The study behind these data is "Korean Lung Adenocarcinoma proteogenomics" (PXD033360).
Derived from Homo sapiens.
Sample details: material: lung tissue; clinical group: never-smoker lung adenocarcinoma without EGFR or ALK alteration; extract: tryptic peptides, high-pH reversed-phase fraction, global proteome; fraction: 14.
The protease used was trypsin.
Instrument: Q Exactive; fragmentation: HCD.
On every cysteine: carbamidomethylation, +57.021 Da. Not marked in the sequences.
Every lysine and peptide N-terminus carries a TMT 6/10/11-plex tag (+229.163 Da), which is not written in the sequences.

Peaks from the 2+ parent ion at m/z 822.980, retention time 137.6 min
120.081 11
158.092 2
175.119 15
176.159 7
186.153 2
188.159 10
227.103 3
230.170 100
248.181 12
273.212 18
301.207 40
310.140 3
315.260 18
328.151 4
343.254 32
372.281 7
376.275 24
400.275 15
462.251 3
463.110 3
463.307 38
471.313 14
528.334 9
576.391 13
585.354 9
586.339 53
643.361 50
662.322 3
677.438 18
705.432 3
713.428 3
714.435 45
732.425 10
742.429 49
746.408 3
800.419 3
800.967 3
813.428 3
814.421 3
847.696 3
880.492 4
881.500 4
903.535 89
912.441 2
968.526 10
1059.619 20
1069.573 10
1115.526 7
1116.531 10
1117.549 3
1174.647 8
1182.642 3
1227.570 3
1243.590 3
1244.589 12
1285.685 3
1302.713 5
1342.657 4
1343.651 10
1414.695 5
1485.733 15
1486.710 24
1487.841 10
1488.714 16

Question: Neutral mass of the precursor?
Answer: Mass (neutral) 1643.945 Da, computed as (m/z − 1.00728) × 2.

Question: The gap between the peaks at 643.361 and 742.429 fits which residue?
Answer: That is a gap of 99.068, so it matches valine (V) (residue mass 99.068).

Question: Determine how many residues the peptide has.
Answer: A total of 11 residues.

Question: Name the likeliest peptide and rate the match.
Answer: LQDGVPETISK
Conf.: 0.99

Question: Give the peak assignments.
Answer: [(376.275, "y1 +K"), (463.307, "y2 +S"), (576.391, "y3 +I"), (677.438, "y4 +T"), (903.535, "y6 +PE"), (1059.619, "y8 +GV"), (1174.647, "y9 +D"), (1302.713, "y10 +Q"), (343.254, "b1 +L"), (471.313, "b2 +Q"), (586.339, "b3 +D"), (643.361, "b4 +G"), (742.429, "b5 +V"), (968.526, "b7 +PE"), (1069.573, "b8 +T"), (1285.685, "y10-NH3"), (315.260, "a1"), (714.435, "a5"), (227.103, "PE internal"), (310.140, "PET-H2O internal"), (328.151, "PET internal"), (230.170, "cleaved tag")]

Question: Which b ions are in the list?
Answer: b1, b2, b3, b4, b5, b7 and b8.

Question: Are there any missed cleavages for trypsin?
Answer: Zero.